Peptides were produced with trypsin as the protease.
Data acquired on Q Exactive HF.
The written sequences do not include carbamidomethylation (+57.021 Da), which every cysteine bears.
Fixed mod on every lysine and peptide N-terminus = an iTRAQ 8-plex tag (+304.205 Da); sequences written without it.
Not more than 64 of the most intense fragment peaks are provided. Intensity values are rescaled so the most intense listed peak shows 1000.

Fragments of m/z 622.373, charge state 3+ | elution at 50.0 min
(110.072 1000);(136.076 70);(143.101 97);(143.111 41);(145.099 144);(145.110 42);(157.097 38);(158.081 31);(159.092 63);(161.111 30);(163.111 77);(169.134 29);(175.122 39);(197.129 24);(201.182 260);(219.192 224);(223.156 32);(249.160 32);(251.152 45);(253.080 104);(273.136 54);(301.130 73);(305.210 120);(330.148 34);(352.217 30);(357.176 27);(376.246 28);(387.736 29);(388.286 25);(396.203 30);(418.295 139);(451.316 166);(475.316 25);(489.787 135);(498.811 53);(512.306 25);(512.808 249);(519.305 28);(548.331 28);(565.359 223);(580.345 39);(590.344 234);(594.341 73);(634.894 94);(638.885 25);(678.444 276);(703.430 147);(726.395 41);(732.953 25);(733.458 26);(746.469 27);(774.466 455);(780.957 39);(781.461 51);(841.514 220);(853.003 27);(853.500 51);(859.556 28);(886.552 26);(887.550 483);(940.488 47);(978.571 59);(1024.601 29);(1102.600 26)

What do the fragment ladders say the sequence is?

In neutral form, the 3+ precursor at m/z 622.373 has a mass of 1864.097 Da.

Starting from water plus a proton (19.018), the y series reads from the C-terminus:
y1 451.316: +432.298 = K(+304.21)
y2 565.359: +114.043 = N
y3 678.444: +113.085 = L/I
y4 841.514: +163.070 = Y
y5 978.571: +137.057 = H
Last y ion to MH+: 886.53 = an open gap

From the N-terminus, the b series, with one proton (1.007) as its origin:
b1 418.295: +417.288 = L/I with the terminal +304.21
b2 475.316: +57.021 = G
b3 590.344: +115.028 = D
b4 703.430: +113.086 = L/I
b5 774.466: +71.036 = A
b6 887.550: +113.084 = L/I
b7 1024.601: +137.051 = H

For the matched peptide, IGDLALHYLNK, the calculated mass is 1864.103 Da. The mass differences alone cannot distinguish L from I.

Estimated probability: 0.99
Assigned peaks:
110.072  imm. H
136.076  imm. Y
223.156  internal LH-CO
251.152  internal LH
273.136  internal HY-CO
301.130  internal HY
305.210  tag ion
357.176  internal GDLA
418.295  b1
451.316  y1
475.316  b2
489.787  y5 2+
512.808  b7 2+
548.331  y2-NH3
565.359  y2
590.344  b3
594.341  b8 2+
678.444  y3
703.430  b4
746.469  a5
774.466  b5
841.514  y4
859.556  a6
887.550  b6
978.571  y5
1024.601  b7